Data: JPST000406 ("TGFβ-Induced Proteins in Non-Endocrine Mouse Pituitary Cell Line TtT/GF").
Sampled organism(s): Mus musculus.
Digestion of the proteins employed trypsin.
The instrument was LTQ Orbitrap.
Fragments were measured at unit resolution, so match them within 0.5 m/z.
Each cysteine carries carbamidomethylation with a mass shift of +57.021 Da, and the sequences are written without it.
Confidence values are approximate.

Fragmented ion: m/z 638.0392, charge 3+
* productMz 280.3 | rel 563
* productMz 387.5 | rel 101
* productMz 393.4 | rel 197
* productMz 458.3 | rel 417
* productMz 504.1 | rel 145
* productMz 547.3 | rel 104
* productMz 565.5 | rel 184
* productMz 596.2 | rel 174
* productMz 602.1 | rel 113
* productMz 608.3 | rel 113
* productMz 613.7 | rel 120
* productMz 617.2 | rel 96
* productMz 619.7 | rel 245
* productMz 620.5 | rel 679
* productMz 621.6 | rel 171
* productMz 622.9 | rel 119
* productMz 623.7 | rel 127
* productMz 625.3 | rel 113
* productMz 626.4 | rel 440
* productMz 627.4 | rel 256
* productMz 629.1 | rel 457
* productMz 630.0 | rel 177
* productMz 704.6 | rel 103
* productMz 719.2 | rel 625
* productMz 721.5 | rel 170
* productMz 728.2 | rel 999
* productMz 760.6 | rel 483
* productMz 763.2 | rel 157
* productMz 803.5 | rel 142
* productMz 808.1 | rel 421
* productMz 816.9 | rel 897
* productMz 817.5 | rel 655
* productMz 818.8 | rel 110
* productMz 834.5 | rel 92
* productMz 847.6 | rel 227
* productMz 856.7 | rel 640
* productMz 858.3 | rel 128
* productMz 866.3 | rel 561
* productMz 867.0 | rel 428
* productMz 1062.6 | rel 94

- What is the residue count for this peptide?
  Its length is 17 residues.

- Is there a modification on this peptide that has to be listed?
  Yes. Modification list: a heavy SILAC label on R17.

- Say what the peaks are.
  280.3 -> y2, 393.4 -> y3, 458.3 -> b4, 596.2 -> b11²⁺, 620.5 -> y5, 621.6 -> y5 isotope, 721.5 -> y6, 728.2 -> y13²⁺, 760.6 -> b14²⁺, 808.1 -> b15-H2O²⁺, 816.9 -> b15²⁺, 834.5 -> y7, 847.6 -> y15-H2O²⁺, 856.7 -> y15²⁺, 866.3 -> b16²⁺

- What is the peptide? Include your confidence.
  VTWAPPPSIELTNLLVR[Label:13C(6)] (very high)

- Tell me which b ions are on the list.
  b4, b11, b14, b15 and b16.

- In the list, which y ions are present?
  y2, y3, y5, y6, y7, y13 and y15.